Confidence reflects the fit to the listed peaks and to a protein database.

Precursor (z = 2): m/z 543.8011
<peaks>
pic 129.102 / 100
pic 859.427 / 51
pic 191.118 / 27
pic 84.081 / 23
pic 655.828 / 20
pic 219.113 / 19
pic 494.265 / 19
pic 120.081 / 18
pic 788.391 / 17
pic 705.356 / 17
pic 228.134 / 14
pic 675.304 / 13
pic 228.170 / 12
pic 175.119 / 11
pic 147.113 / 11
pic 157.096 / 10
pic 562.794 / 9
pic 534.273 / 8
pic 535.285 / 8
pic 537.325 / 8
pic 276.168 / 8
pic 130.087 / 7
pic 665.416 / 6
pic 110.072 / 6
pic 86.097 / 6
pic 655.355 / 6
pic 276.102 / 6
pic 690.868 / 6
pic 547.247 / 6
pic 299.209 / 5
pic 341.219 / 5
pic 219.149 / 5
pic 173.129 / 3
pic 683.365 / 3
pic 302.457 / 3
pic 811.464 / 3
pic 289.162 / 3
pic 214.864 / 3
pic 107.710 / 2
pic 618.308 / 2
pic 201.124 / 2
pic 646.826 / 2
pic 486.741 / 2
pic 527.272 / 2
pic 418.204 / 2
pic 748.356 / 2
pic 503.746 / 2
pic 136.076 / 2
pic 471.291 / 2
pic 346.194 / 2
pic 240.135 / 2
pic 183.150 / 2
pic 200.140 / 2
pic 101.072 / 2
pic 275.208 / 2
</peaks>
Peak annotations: 175.119 (y1 +R), 289.162 (y2 +N), 418.204 (y3 +E), 547.247 (y4 +E), 675.304 (y5 +Q), 788.391 (y6 +L), 859.427 (y7 +A), 494.265 (y8(2+) +K), 228.170 (b2 +VK), 299.209 (b3 +A), 535.285 (parent-NH3(2+)), 84.081 (imm(K-NH3)), 86.097 (imm(L/I)), 101.072 (imm(Q))
Candidate: VKALQEENR (99%)
Chemical formula: C45H79N15O16 | Mass error: +4.3 ppm | Taxon: Nasonia vitripennis

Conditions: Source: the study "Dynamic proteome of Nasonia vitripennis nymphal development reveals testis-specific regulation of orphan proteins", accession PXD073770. The sample analysed here came from Nasonia vitripennis. enzyme=trypsin. Tandem mass spectra were obtained on Q Exactive HF.